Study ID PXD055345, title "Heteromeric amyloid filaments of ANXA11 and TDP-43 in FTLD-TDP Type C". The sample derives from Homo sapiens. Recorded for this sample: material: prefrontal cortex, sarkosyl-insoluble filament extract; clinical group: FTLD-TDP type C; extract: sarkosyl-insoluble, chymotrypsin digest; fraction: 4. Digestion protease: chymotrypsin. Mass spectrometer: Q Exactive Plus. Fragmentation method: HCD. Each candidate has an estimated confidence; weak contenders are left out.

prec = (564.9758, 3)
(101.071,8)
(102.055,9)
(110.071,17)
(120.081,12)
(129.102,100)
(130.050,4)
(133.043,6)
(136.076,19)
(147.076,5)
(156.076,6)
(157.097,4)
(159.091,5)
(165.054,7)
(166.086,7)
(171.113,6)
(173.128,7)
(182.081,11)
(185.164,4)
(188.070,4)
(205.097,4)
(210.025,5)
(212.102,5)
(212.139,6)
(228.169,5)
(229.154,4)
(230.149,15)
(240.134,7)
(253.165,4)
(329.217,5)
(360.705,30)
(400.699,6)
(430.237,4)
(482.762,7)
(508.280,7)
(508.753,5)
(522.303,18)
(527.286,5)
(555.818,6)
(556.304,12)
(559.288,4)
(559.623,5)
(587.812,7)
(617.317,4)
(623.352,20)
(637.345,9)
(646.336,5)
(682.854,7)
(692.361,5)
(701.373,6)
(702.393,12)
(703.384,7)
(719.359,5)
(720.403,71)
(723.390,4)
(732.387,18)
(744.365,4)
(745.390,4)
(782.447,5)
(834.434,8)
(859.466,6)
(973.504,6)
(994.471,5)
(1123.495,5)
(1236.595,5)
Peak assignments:
y1 +Y	182.081
y4 +ARI	522.303
y5 +T	623.352
y6 +P	720.403
y6++	360.705
y7 +N	834.434
y8 +C[Carbamidomethyl]	994.471
y10 +LE	1236.595
y11++ +K	682.854
y12++ +V	732.387
b2 +TK	230.149
b3 +V	329.217
b7	859.466
b7++	430.237
b8 +N	973.504
y6-H2O	702.393
y6-NH3	703.384
y12-H2O++	723.390
b2-H2O	212.139
int NP	212.102
int KV	228.169
immonium E	102.055
immonium C(cam)	133.043
immonium Y	136.076
Suggested sequence: TKVKLEC[Carbamidomethyl]NPTARIY [almost certain]
Modifications: carbamidomethylation on C7
Mass error: +1.6 ppm
Bonds covered: 9 of 13
Species: Homo sapiens
Neutral mass: 1691.906 Da
Specificity: one end was not made by the enzyme